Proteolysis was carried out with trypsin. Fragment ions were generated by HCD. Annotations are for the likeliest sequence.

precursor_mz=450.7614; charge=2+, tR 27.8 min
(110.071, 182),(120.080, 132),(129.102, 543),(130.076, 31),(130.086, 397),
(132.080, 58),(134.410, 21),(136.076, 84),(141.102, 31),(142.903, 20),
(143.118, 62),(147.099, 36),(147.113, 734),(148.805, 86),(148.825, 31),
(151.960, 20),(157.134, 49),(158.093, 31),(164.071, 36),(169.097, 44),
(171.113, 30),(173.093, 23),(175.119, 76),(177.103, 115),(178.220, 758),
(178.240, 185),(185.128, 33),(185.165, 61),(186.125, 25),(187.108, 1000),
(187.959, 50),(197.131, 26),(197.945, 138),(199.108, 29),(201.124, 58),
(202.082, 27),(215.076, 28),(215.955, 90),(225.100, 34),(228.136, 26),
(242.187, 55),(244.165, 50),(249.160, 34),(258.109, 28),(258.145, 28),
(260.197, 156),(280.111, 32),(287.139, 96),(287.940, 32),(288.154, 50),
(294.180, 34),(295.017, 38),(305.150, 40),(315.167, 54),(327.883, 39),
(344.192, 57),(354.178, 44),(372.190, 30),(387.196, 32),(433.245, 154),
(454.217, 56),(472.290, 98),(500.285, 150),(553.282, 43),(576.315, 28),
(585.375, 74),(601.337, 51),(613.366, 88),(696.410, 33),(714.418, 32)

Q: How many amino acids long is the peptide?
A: It contains 10 residues.

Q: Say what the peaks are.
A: b2-NH3 = 169.097 | b2 = 186.125 | y2 = 187.108 | int(GSG) = 202.082 | int(GGL) = 228.136 | y3 = 288.154 | int(SGGL) = 315.167 | b5 = 387.196 | a6 = 472.290 | b6 = 500.285 | a7 = 585.375 | b7 = 613.366 | b8-H2O = 696.410 | b8 = 714.418

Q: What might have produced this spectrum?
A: {"KGSGGLITPA": "98%"}

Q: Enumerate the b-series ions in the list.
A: b2, b5, b6, b7 and b8.

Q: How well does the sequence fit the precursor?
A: With a calculated m/z of 450.7611, the error comes to +0.7 ppm.